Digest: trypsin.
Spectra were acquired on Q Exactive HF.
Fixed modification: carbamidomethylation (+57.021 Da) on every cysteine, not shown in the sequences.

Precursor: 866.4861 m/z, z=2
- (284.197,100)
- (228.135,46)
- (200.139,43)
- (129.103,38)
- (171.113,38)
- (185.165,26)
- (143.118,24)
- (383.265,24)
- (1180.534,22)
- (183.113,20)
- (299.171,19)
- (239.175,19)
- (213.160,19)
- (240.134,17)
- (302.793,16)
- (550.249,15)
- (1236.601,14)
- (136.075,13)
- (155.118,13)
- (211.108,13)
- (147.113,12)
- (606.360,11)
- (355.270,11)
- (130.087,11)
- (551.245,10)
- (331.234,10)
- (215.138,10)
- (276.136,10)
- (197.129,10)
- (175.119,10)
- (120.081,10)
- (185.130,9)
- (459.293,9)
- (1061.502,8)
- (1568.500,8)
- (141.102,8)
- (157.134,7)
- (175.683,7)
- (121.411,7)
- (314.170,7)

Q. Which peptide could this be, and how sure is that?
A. AVIVLSAQSEQFQAIK [near certain]

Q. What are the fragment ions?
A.
120.081,immonium F
129.103,y1-H2O
130.087,y1-NH3
143.118,a2
147.113,y1
171.113,b2
284.197,b3
331.234,y3
355.270,a4
383.265,b4
459.293,y4
606.360,y5